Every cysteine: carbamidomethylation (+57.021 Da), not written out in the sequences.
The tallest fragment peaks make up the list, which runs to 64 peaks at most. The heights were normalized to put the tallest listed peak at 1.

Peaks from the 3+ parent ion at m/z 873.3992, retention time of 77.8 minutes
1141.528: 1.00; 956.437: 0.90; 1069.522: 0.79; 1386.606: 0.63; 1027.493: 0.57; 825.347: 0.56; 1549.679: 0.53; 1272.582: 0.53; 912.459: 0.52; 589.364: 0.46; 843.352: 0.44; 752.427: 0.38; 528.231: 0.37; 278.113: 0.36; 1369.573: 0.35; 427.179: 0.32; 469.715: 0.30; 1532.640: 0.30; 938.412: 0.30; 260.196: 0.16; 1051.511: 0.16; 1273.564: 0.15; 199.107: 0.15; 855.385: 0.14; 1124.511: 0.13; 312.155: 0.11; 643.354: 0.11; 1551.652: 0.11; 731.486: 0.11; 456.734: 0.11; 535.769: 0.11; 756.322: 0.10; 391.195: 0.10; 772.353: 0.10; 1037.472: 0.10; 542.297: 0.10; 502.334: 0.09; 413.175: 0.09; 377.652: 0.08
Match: TPVDDPMSLLYNMNDCYSK[GG]LK (99%)
Modified residues: a diglycine remnant of ubiquitin on K19; Theoretical neutral mass: 2617.1862 Da; Intensity explained: 82%; From protein: DNA-binding protein inhibitor ID-2 (Id2, P41136); Location: 27-47; Species: Mus musculus; Measured neutral mass: 2617.176 Da
Annotated peaks:
ion	m/z
b(2)	199.107
y(2)	260.196
YN internal	278.113
PVD internal	312.155
LYN internal	391.195
PVDD internal	427.179
y(6)²⁺	456.734
y(3)	502.334
b(5)	528.231
PMSLL internal	542.297
y(4)	589.364
y(5)	752.427
b(7)	756.322
b(8)-H2O	825.347
b(8)	843.352
y(6)	912.459
b(9)	956.437
y(7)	1027.493
y(16)-NH3²⁺	1037.472
b(10)-H2O	1051.511
b(10)	1069.522
y(8)-NH3	1124.511
y(8)	1141.528
y(10)-NH3	1369.573
y(10)	1386.606
y(11)-NH3	1532.640
y(11)	1549.679

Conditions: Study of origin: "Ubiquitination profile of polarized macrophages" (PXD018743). Material from Mus musculus was analysed. Sample details: material: macrophages; treatment: interleukin-4; extract: K-ε-GG ubiquitin remnant peptide enrichment. Proteolysis was carried out with trypsin. The spectra come from Q Exactive, and fragmentation was by HCD.